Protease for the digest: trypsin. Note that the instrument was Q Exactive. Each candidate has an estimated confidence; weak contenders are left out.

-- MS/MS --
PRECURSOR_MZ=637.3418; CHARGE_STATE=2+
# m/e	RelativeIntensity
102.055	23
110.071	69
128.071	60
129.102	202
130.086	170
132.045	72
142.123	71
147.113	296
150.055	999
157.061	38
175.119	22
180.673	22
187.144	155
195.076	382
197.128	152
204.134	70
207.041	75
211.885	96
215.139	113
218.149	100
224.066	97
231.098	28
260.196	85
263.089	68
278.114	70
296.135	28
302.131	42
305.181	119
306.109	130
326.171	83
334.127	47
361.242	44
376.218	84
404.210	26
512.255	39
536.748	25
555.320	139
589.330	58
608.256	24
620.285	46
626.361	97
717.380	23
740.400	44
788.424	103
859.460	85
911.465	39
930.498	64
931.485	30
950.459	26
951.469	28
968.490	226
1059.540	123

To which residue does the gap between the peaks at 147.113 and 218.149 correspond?
The residue mass of alanine (A) is 71.037, which matches the gap of 71.036.

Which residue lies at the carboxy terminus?
Residue: lysine (K).

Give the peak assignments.
imm(E) at 102.055 | y1-H2O at 129.102 | y1-NH3 at 130.086 | y1 at 147.113 | a2 at 187.144 | b2-H2O at 197.128 | b2 at 215.139 | y2 at 218.149 | int TEA at 302.131 | b3-H2O at 326.171 | y4 at 404.210 | y6 at 589.330 | y7 at 717.380 | y8 at 788.424 | y9 at 859.460 | y10 at 930.498 | y11 at 1059.540

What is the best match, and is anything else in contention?
1) LTEAAAQGKGEAK: 99%

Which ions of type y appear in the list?
y1, y2, y4, y6, y7, y8, y9, y10 and y11.

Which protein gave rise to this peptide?
Uncharacterized protein YpgR (ypgR, P54169), residues 188 to 200.